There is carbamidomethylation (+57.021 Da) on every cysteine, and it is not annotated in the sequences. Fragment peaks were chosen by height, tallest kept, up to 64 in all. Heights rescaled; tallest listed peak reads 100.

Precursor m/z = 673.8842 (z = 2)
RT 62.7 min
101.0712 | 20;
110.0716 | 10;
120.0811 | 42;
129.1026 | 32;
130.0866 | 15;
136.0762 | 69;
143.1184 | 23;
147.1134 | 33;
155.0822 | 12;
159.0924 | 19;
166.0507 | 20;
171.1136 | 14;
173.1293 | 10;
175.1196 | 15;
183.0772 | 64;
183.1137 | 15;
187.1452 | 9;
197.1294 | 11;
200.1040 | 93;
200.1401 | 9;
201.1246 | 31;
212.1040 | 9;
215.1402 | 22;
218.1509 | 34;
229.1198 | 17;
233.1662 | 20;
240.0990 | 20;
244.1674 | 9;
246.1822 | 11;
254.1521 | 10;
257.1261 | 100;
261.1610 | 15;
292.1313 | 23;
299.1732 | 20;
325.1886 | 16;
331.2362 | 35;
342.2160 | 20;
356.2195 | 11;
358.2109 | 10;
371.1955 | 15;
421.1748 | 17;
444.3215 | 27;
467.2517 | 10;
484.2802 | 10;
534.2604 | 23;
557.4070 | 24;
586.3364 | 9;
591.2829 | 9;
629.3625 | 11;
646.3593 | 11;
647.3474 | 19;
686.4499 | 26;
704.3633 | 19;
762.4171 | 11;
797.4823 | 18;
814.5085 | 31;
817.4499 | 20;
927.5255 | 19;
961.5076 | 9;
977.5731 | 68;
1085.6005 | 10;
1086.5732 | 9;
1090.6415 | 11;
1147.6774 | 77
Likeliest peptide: AQGLYQELLLAK [0.90]
Chemical formula: C62H103N15O18; Theoretical neutral mass: 1345.7606 Da; Bond coverage: 10 of 11; Protein match: Apolipoprotein B-100 isoform X1 (APOB, A0A6J2FF83); Location: 4042-4053; Precursor neutral mass: 1345.754 Da; Order not shown by the fragments: A1-Q2
Labelled peaks:
m/z 101.0712: Q immonium
m/z 129.1026: y1-H2O
m/z 130.0866: y1-NH3
m/z 136.0762: Y immonium
m/z 143.1184: internal-GL-CO
m/z 147.1134: y1
m/z 171.1136: internal-GL
m/z 183.0772: b2-NH3
m/z 200.1040: b2
m/z 200.1401: y2-H2O
m/z 201.1246: y2-NH3
m/z 218.1509: y2
m/z 240.0990: b3-NH3
m/z 257.1261: b3
m/z 292.1313: internal-YQ
m/z 299.1732: internal-QGL
m/z 331.2362: y3
m/z 356.2195: internal-ELL
m/z 371.1955: internal-QEL
m/z 421.1748: internal-YQE
m/z 444.3215: y4
m/z 484.2802: internal-QELL
m/z 534.2604: internal-LYQE
m/z 557.4070: y5
m/z 629.3625: y11-H2O^2+
m/z 686.4499: y6
m/z 797.4823: y7-NH3
m/z 814.5085: y7
m/z 977.5731: y8
m/z 1147.6774: y10

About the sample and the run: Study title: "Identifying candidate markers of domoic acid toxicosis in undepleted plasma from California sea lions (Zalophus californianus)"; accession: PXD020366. The sample was prepared from Zalophus californianus. The sample: material: plasma, undepleted. Proteins were digested with trypsin. Instrument for these spectra: Orbitrap Fusion Lumos.